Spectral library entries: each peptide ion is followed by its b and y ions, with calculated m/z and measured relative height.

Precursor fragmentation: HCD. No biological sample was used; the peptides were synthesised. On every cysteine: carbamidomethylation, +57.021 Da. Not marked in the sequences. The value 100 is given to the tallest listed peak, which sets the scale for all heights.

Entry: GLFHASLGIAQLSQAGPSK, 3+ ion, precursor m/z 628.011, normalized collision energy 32
147.113 5 y1
171.113 3 b2
234.145 4 y2
331.198 21 y3
388.219 39 y4
392.211 3 b8(2+)
394.219 3 y8(2+)
448.753 8 b9(2+)
455.240 6 b4
458.248 2 y9(2+)
459.256 32 y5
484.272 10 b10(2+)
526.277 12 b5
548.301 3 b11(2+)
587.315 13 y6
604.843 3 b12(2+)
613.309 10 b6
674.347 100 y7
726.393 13 b7
783.415 79 b8
787.431 63 y8
896.499 51 b9
915.489 22 y9
967.536 25 b10
986.527 13 y10
1095.595 18 b11

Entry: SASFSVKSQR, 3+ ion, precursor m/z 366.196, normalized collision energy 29
159.076 39 b2
175.119 19 y1
246.108 1 b3
259.656 12 y4(2+)
303.178 6 y2
309.190 8 y5(2+)
352.706 51 y6(2+)
390.210 58 y3
393.177 1 b4
426.240 36 y7(2+)
469.756 63 y8(2+)
505.275 19 y9(2+)
518.305 80 y4
617.373 37 y5
704.405 100 y6
851.473 7 y7

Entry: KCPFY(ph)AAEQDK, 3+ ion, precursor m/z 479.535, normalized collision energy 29
147.113 28 y1
262.140 28 y2
289.133 21 b2
295.643 10 y5(2+)
386.186 9 b3
388.646 38 b5(2+)
390.198 25 y3
424.164 4 b6(2+)
519.241 68 y4
526.210 4 y8(2+)
533.254 86 b4
574.737 11 y9(2+)
590.278 100 y5
661.315 73 y6
776.284 44 b5
847.321 32 b6
904.345 21 y7
918.358 4 b7

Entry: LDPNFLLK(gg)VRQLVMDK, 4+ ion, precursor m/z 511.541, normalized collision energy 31
147.113 14 y1
229.118 35 b2
262.140 9 y2
393.180 13 y3
445.250 4 y7(2+)
494.784 16 y8(2+)
587.282 25 b5
605.682 100 y14(3+)
615.853 37 y9(2+)
644.024 7 y15(3+)
672.395 90 y10(2+)
700.366 8 b6
728.937 36 y11(2+)
802.471 44 y12(2+)
859.493 36 y13(2+)

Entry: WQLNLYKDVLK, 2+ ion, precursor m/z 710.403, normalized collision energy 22
147.113 36 y1
260.197 27 y2
315.145 100 b2
359.265 30 y3
428.229 27 b3
474.292 14 y4
531.274 3 b8(2+)
542.272 9 b4
553.334 18 y9(2+)
580.809 7 b9(2+)
602.387 11 y5
617.364 29 y10(2+)
637.351 7 b10(2+)
655.356 14 b5
765.451 32 y6
818.420 8 b6
878.535 12 y7
946.515 3 b7
992.578 38 y8
1061.542 22 b8
1105.662 91 y9
1160.610 16 b9
1233.720 2 y10
1273.694 26 b10

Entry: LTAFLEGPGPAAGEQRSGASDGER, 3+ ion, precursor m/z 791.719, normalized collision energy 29
175.119 5 y1
215.139 6 b2
286.176 4 b3
361.183 23 y3
433.245 11 b4
531.750 3 y10(2+)
546.329 2 b5
624.782 4 y12(2+)
660.300 4 y13(2+)
675.371 2 b6
691.301 1 y7
695.819 1 y14(2+)
732.393 1 b7
744.345 10 y15(2+)
772.856 7 y16(2+)
778.333 2 y8
821.382 60 y17(2+)
849.893 100 y18(2+)
914.414 61 y19(2+)
970.956 33 y20(2+)
1044.491 12 y21(2+)
1062.492 1 y10
1080.009 10 y22(2+)
1130.533 2 y23(2+)

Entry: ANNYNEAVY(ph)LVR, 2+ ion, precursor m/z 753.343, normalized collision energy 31
175.119 22 y1
186.087 34 b2
274.187 10 y2
300.130 32 b3
387.271 15 y3
463.194 8 b4
577.237 1 b5
630.301 59 y4
706.279 5 b6
729.370 48 y5
777.316 1 b7
800.407 100 y6
929.449 35 y7
1043.492 92 y8
1206.555 32 y9
1320.598 9 y10

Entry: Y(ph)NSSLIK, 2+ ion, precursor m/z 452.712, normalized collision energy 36
147.113 100 y1
260.197 57 y2
358.080 39 b2
373.281 11 y3
445.112 6 b3
460.313 13 y4
547.345 47 y5
661.388 20 y6

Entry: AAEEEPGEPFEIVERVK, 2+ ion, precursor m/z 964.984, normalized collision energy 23
143.081 5 b2
272.124 5 b3
401.167 13 b4
402.282 13 y3
530.209 41 b5
531.325 5 y4
630.393 13 y5
684.284 5 b7
700.383 100 y12(2+)
743.477 4 y6
764.904 32 y13(2+)
813.326 46 b8
829.425 27 y14(2+)
891.931 17 b16(2+)
893.947 21 y15(2+)
1116.641 62 y9
1299.574 5 b12
1302.705 5 y11
1399.758 70 y12

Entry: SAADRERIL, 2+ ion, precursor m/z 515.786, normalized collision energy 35
132.102 14 y1
159.076 63 b2
230.114 9 b3
245.186 7 y2
343.719 100 y5(2+)
345.140 3 b4
393.696 86 b7(2+)
401.233 7 y6(2+)
401.287 19 y3
436.751 14 y7(2+)
450.238 15 b8(2+)
472.270 8 y8(2+)
501.242 6 b5
530.330 21 y4
630.284 16 b6

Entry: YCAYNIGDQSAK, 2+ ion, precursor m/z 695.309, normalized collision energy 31
147.113 11 y1
218.150 3 y2
305.182 9 y3
324.101 59 b2
395.138 40 b3
433.241 20 y4
548.267 8 y5
558.202 2 b4
605.289 80 y6
613.777 2 y11(2+)
718.373 29 y7
832.416 47 y8
995.479 56 y9
1066.516 100 y10
1226.547 11 y11

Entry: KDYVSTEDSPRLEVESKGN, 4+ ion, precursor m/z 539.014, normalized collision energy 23
133.061 2 y1
244.129 3 b2
267.630 2 y5(2+)
297.150 3 b5(2+)
317.164 6 y6(2+)
318.177 1 y3
376.872 3 y10(3+)
405.209 11 y4
405.882 3 y11(3+)
407.193 4 b3
412.195 2 b7(2+)
438.227 2 y8(2+)
487.239 2 y13(3+)
506.261 23 b4
513.225 4 b9(2+)
520.922 10 y14(3+)
534.252 16 y5
549.932 3 y15(3+)
564.804 47 y10(2+)
593.293 13 b5
608.320 29 y11(2+)
633.320 4 y6
665.833 100 y12(2+)
694.341 15 b6
730.355 39 y13(2+)
760.865 17 b13(2+)
762.363 2 y7
780.879 9 y14(2+)
810.399 5 b14(2+)
823.383 3 b7
824.395 4 y15(2+)
938.410 4 b8

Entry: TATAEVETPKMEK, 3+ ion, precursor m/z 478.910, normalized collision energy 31
147.113 14 y1
173.092 100 b2
274.140 5 b3
276.155 4 y2
316.675 6 y5(2+)
345.177 2 b4
367.199 8 y6(2+)
407.196 8 y3
431.721 2 y7(2+)
481.255 20 y8(2+)
535.291 4 y4
545.776 27 y9(2+)
581.295 27 y10(2+)
631.818 34 y11(2+)
632.344 55 y5
667.337 6 y12(2+)
733.391 27 y6
862.434 36 y7
961.502 25 y8
1090.545 15 y9
1161.582 2 y10

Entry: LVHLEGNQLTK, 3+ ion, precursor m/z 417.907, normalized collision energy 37
147.113 46 y1
213.160 2 b2
248.160 68 y2
325.187 4 b6(2+)
350.219 100 b3
361.245 20 y3
382.208 5 b7(2+)
463.303 15 b4
489.303 3 y4
520.280 6 y9(2+)
553.304 2 b10(2+)
592.345 9 b5
603.346 2 y5
649.367 10 b6
660.367 7 y6
763.410 5 b7
789.410 6 y7
891.468 2 b8
902.494 9 y8